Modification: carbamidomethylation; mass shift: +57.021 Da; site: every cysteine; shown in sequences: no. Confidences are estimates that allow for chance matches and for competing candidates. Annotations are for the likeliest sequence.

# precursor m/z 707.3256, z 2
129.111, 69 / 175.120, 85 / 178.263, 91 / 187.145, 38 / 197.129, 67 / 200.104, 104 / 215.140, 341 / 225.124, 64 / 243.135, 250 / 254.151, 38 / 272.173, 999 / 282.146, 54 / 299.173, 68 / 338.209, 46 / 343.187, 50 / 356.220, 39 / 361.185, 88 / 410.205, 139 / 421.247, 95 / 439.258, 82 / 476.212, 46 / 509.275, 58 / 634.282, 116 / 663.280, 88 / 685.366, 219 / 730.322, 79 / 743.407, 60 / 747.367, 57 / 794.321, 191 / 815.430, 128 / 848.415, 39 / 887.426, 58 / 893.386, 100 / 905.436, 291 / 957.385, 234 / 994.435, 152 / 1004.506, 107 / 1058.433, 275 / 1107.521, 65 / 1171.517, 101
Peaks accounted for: 272.17 = y2+, 215.14 = a2+, 1058.43 = y8+, 243.14 = b2+, 957.39 = y7+, 794.32 = y6+, 994.44 = y8-CH4SO+, 1171.52 = y9+, 893.39 = y7-CH4SO+, 663.28 = y5+, 175.12 = y1+, 439.26 = b4-H2O+, 730.32 = y6-CH4SO+, 1107.52 = y9-CH4SO+, 225.12 = b2-H2O+, 338.21 = b3-H2O+, 356.22 = b3+
Candidates:
1. ELLTYMM(+15.99)EDPR (0.98)
Mods: oxidation on M7 | Molecular formula: C60H96N14O21S2 | Calculated monoisotopic mass: 1412.6316 Da | Precursor mass error: +3.6 ppm | Bond coverage: 7 of 10 | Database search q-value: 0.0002 | From protein: Phosphate-specific transport system accessory protein PhoU (phoU, Q2KCV4) | Residues: 171-181 | Species: Rhizobium etli | Precursor neutral mass: 1412.637 Da | Residues the ladder does not order: E1-L2, M7-D9

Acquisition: Species of origin: Rhizobium etli CFN 42. The sample: strain: CFN42; material: bacteroids from root nodules; setting: symbiosis with Phaseolus vulgaris; time: 18 days post-inoculation. Protein digestion was performed with trypsin. Peptides were fragmented with HCD and the spectra were recorded on LTQ.